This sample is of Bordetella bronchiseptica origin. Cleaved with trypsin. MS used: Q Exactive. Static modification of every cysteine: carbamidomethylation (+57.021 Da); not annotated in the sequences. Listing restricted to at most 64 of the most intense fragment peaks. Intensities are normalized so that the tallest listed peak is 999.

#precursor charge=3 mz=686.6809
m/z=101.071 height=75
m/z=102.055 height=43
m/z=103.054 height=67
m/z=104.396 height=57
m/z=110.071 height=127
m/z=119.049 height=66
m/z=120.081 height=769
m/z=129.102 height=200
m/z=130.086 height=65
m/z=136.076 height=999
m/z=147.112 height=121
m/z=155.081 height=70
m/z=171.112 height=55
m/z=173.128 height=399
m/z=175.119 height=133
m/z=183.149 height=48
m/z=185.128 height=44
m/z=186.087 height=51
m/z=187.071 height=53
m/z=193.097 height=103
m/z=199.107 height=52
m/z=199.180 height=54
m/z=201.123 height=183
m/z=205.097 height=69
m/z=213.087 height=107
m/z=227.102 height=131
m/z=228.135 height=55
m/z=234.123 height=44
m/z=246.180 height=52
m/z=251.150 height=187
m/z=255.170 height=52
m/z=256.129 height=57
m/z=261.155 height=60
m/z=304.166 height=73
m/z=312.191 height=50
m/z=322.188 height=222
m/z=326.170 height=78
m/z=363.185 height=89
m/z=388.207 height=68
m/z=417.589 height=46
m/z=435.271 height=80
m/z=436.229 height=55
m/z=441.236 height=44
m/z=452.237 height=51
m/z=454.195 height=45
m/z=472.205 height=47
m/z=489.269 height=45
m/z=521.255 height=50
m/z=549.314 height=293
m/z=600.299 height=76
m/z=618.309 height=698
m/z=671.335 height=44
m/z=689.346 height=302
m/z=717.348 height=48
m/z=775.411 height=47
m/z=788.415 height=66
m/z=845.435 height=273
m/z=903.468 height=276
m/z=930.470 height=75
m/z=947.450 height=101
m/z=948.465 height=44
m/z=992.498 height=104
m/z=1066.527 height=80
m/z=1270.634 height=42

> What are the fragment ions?
147.112 -> y1, 363.185 -> y3, 521.255 -> y5, 618.309 -> y6, 689.346 -> y7, 788.415 -> y8, 845.435 -> y9, 992.498 -> y10, 251.150 -> b2, 322.188 -> b3, 435.271 -> b4, 549.314 -> b5, 775.411 -> b7, 388.207 -> b7++, 903.468 -> b9, 452.237 -> b9++, 1066.527 -> b10, 129.102 -> y1-H2O, 130.086 -> y1-NH3, 600.299 -> y6-H2O, 671.335 -> y7-H2O, 155.081 -> int PG, 171.112 -> int VA, 185.128 -> int AI, 199.107 -> int PE-CO, 205.097 -> int FG, 227.102 -> int PE, 228.135 -> int IN, 256.129 -> int PGT, 304.166 -> int FGV, 436.229 -> int HAIN, 472.205 -> int PGTSE, 102.055 -> immonium E, 110.071 -> immonium H, 120.081 -> immonium F, 136.076 -> immonium Y

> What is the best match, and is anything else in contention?
LHAINPEAGYFGVAPGTSEK
Reliability: secure
Could also be: none

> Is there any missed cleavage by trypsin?
No missed cleavages.